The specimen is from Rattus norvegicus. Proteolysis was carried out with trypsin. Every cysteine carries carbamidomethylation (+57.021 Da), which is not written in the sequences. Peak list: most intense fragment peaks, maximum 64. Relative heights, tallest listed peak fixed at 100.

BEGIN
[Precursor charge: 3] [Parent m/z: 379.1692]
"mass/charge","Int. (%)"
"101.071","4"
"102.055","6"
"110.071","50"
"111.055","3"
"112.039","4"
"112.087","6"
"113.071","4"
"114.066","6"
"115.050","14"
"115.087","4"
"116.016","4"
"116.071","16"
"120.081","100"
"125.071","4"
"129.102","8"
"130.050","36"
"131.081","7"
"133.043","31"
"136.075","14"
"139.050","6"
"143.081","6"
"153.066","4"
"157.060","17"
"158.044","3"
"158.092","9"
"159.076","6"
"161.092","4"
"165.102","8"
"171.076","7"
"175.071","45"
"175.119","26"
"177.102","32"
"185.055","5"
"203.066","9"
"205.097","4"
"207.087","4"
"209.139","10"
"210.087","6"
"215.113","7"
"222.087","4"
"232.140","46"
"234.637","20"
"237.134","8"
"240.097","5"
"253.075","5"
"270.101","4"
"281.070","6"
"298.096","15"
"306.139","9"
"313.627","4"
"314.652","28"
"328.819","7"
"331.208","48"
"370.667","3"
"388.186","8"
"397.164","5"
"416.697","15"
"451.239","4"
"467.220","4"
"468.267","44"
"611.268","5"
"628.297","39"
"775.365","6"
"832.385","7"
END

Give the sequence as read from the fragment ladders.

The precursor is at m/z 379.1692, its charge is 3+, and its neutral mass is 1134.486 Da.

y series | from C-terminus | start H2O + H+ (19.018):
y1 175.119: +156.101 = R
y2 232.140: +57.021 = G
y3 331.208: +99.068 = V
y4 468.267: +137.059 = H
y5 628.297: +160.030 = C(+57.02)
y6 775.365: +147.068 = F
y7 832.385: +57.020 = G
Last y ion to MH+: 303.11 = an unassigned stretch

Combined: <303.11>GFCHVGR. These steps give only the mass of each gap.

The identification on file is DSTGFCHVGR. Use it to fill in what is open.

DST weighs 303.107, for the gap of 303.11.
The whole peptide comes to 1134.488 Da, against 1134.486 measured.

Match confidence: near certain, 99%
Labelled peaks:
m/z 120.081: F immonium
m/z 110.071: H immonium
m/z 331.208: y(3)
m/z 232.140: y(2)
m/z 175.071: a(2)
m/z 468.267: y(4)
m/z 628.297: y(5)
m/z 177.102: int(GF-CO)
m/z 133.043: C(cam) immonium
m/z 314.652: y(5)^2
m/z 175.119: y(1)
m/z 234.637: y(4)^2
m/z 416.697: y(7)^2
m/z 298.096: int(CH)
m/z 209.139: int(HV-CO)
m/z 203.066: b(2)
m/z 306.139: y(5)-NH3^2
m/z 158.092: y(1)-NH3
m/z 388.186: y(6)^2
m/z 237.134: int(HV)
m/z 131.081: int(TG-CO)
m/z 832.385: y(7)
m/z 215.113: y(2)-NH3
m/z 775.365: y(6)
m/z 159.076: int(TG)
m/z 112.087: R-NH3 immonium
m/z 611.268: y(5)-NH3
m/z 185.055: b(2)-H2O
m/z 397.164: int(CHV)
m/z 451.239: y(4)-NH3
m/z 205.097: int(GF)
m/z 270.101: int(CH-CO)
m/z 467.220: y(8)^2